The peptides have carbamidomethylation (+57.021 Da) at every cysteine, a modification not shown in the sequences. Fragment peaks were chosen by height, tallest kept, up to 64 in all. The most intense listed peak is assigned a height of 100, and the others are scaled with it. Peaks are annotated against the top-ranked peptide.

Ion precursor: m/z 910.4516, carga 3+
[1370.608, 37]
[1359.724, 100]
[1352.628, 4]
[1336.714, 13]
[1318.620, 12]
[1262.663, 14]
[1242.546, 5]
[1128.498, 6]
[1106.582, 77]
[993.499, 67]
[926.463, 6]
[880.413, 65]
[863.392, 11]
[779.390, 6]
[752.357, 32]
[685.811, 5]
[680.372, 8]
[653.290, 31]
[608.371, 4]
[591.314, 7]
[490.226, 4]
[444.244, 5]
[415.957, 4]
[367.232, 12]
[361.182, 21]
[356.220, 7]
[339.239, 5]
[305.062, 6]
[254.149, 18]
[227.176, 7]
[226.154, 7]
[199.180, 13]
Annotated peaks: y3+ at 361.182; y4+ at 490.226; y5+ at 653.290; y6+ at 752.357; y7+ at 880.413; y8+ at 993.499; y9+ at 1106.582; y11+ at 1262.663; y12+ at 1359.724; y12++ at 680.372; b4+ at 444.244; b5+ at 591.314; b7+ at 779.390; b8+ at 926.463; b11+ at 1242.546; b12+ at 1370.608; b12++ at 685.811; y7-NH3+ at 863.392; b12-H2O+ at 1352.628; int LI-CO at 199.180; int LI at 227.176; int PGV at 254.149; int PGVL at 367.232; int PGVLIQ at 608.371
Ranking:
  KSEVFSTFSDNQPGVLIQVYEGER: firm, 99%
PTMs: none | Molecular formula: C121H185N31O41 | Calculated monoisotopic mass: 2728.3344 Da | Intensity explained: 90% | Protein: Hsp70-like protein (BJF96_g302, A0A2J8E5I6) | Protein positions: 426-449 | Protein's organism: Verticillium dahliae | Precursor neutral mass: 2728.333 Da

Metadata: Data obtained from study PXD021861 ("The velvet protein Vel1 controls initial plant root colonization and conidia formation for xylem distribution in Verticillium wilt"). Sample species: Verticillium dahliae JR2. Recorded for this sample: strain: JR2; material: mycelium; medium: potato dextrose medium; time: 72 h growth; extract: GFP-Trap affinity pull-down. The proteins had been digested by trypsin. What were the spectra measured on? Q Exactive HF. Fragments with a clear isotope pattern were recalculated as singly charged ions.